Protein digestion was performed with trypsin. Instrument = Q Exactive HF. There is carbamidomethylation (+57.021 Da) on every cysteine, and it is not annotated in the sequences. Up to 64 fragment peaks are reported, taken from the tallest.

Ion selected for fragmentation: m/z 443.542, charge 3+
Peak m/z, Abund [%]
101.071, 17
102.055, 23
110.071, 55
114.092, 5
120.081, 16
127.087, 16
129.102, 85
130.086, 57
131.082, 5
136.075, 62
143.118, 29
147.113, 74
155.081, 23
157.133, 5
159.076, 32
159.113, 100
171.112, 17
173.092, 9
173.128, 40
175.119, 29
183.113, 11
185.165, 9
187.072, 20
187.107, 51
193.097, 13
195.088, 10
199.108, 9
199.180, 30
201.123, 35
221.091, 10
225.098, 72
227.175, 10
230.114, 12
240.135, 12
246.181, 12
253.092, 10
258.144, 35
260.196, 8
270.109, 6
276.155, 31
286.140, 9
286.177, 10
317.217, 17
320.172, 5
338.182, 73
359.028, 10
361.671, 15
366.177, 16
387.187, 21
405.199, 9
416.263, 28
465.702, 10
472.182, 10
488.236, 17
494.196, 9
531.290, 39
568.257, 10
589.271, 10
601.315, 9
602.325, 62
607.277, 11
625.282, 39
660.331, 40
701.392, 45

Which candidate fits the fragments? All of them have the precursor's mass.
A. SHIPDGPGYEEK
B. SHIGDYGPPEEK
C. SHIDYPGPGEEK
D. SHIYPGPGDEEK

Option A.

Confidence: 0.99
Fragment matches: 102.055 Imm-E; 110.071 Imm-H; 129.102 y1-H2O; 130.086 y1-NH3; 136.075 Imm-Y; 147.113 y1; 225.098 b2; 258.144 y2-H2O; 270.109 int. PDG; 276.155 y2; 320.172 b3-H2O; 338.182 b3; 361.671 y6++; 387.187 y3-H2O; 405.199 y3; 568.257 y4; 589.271 b6-H2O; 607.277 b6; 625.282 y5